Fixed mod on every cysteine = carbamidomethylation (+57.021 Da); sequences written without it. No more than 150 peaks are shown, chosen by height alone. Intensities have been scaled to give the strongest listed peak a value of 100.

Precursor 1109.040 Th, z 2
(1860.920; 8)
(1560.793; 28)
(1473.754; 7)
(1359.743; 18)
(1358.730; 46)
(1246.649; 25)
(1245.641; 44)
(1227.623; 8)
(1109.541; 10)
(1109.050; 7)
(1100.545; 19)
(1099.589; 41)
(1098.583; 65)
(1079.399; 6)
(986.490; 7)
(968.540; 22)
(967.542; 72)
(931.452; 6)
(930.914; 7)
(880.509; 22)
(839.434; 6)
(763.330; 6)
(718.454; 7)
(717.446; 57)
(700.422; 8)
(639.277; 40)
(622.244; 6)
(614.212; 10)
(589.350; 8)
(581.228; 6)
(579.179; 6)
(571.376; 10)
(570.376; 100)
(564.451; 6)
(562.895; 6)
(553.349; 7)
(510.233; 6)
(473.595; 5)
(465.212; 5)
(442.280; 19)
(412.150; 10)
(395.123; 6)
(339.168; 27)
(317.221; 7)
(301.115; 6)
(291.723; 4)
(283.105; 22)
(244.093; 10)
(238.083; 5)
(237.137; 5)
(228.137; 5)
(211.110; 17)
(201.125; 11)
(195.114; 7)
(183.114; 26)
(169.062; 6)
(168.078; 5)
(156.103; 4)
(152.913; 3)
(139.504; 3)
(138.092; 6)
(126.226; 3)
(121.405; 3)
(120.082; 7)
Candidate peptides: {"EVQGNESDLFMSYFPRGLK": "99%"}
Formula: C99H149N25O31S; From protein: Macrophage-capping protein (CAPG, P40121); Taxon: Homo sapiens; Stretches of unproven order: E1-Q3, G4-E6, L9-F10, P15-R16, G17-K19
Marked peaks:
| m/z | ion |
|---|---|
| 120.082 | imm F |
| 201.125 | a2 |
| 211.110 | b2-H2O |
| 228.137 | internal VQ |
| 244.093 | internal NE |
| 283.105 | internal GNE-H2O |
| 301.115 | internal GNE |
| 317.221 | y3 |
| 339.168 | b3-H2O |
| 510.233 | b5-H2O |
| 553.349 | y5-NH3 |
| 570.376 | y5 |
| 571.376 | y5 isotope |
| 639.277 | b6-H2O |
| 700.422 | y6-NH3 |
| 717.446 | y6 |
| 718.454 | y6 isotope |
| 880.509 | y7 |
| 967.542 | y8 |
| 968.540 | y8 isotope |
| 1098.583 | y9 |
| 1099.589 | y9 isotope |
| 1109.050 | precursor 2+ |
| 1358.730 | y11 |
| 1359.743 | y11 isotope |
| 1473.754 | y12 |
| 1560.793 | y13 |
| 1860.920 | y16 |

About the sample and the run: The material is from Homo sapiens. The digestion used trypsin. The peptide ions were fragmented by HCD.